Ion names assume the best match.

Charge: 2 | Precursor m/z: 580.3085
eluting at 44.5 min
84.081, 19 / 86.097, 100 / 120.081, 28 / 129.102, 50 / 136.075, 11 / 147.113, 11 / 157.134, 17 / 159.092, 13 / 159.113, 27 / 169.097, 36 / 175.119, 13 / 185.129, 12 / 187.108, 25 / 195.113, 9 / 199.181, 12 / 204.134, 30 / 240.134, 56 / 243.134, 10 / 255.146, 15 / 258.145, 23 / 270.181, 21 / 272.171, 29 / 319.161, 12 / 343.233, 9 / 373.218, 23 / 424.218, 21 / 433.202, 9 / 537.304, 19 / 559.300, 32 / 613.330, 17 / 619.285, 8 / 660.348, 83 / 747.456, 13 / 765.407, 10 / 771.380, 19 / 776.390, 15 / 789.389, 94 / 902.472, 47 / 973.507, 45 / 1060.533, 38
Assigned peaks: 175.119 y1 +R; 272.171 y2 +P; 373.218 y3 +T; 559.300 y4 +W; 660.348 y5 +T; 789.389 y6 +E; 902.472 y7 +L; 973.507 y8 +A; 1060.533 y9 +S; 187.108 b2 +VS; 258.145 b3 +A; 255.146 y2-NH3; 771.380 y6-H2O; 169.097 b2-H2O; 240.134 b3-H2O; 159.113 a2; 157.134 internal AL-CO; 185.129 internal AL; 243.134 internal LE; 86.097 imm(L/I); 159.092 imm(W)
Candidates:
  VSALETWTPR (near certain, 99%)
Modifications: none
Monoisotopic mass: 1158.6033 Da
Mass error: -0.8 ppm
Intensity explained: 70%
Bond coverage: 9 of 9
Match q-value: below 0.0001
Protein match: Uncharacterized protein (SMACR_05485, A0A8S8Z9G3)
Taxon: Sordaria macrospora
Precursor neutral mass: 1158.602 Da

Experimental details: Organism: Sordaria macrospora. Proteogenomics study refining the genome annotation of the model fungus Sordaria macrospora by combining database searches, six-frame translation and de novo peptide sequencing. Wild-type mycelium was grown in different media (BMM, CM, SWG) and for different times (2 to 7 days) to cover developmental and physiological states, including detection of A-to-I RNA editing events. Recorded for this sample: strain: R19027 (wild type); genotype: wild type; genome: PRJNA391581; material: mycelium; time: 7 days; medium: BMM liquid medium; method: trypsin digestion, pH 8. Protease used: trypsin.